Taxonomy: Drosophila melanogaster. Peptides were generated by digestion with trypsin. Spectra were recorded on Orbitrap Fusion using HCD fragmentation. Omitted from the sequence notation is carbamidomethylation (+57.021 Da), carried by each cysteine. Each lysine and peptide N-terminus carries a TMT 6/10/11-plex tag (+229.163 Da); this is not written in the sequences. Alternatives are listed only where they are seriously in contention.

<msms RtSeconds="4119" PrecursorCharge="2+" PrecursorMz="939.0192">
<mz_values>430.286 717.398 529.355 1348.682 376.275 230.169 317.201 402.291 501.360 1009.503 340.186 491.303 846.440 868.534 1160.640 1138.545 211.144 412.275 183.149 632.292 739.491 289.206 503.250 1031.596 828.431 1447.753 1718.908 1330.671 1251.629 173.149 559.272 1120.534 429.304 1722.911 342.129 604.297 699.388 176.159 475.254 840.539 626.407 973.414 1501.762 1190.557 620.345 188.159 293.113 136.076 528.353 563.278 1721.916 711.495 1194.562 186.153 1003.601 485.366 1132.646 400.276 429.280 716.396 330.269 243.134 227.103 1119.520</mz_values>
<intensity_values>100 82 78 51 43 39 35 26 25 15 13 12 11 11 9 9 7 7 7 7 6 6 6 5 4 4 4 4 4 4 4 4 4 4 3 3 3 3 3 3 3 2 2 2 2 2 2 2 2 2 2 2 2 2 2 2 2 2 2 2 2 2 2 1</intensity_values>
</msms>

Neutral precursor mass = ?
The m/z less the proton mass (1.00728), all multiplied by 2, is 1876.024 Da.

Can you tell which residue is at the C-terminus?
Lysine (K)

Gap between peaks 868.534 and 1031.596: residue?
A difference of 163.062 is observed; it matches tyrosine (Y), residue mass 163.063.

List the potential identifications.
1. SLVPLEYEPEDK (0.99)

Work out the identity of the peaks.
{"immonium Y": 136.076, "int. PL-CO": 183.149, "int. PL": 211.144, "int. EP": 227.103, "intact tag": 230.169, "int. LE": 243.134, "a(1)": 289.206, "int. EY": 293.113, "b(1)": 317.201, "int. PLE": 340.186, "int. PED": 342.129, "y(1)": 376.275, "a(2)": 402.291, "b(2)-H2O": 412.275, "b(2)": 430.286, "y(2)": 491.303, "a(3)": 501.360, "int. PLEY": 503.250, "b(3)": 529.355, "y(3)": 620.345, "b(4)": 626.407, "int. PLEYE": 632.292, "y(4)-H2O": 699.388, "a(5)": 711.495, "y(4)": 717.398, "b(5)": 739.491, "y(5)-H2O": 828.431, "a(6)": 840.539, "y(5)": 846.440, "b(6)": 868.534, "a(7)": 1003.601, "y(6)": 1009.503, "b(7)": 1031.596, "y(7)-H2O": 1120.534, "a(8)": 1132.646, "y(7)": 1138.545, "b(8)": 1160.640, "y(8)": 1251.629, "y(9)-H2O": 1330.671, "y(9)": 1348.682, "y(10)": 1447.753, "b(11)": 1501.762}

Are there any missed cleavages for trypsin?
No, none.

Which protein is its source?
Mf5 protein (Mf, Q9VFC7), residues 142 to 153 (other genes whose proteins hold it: 1).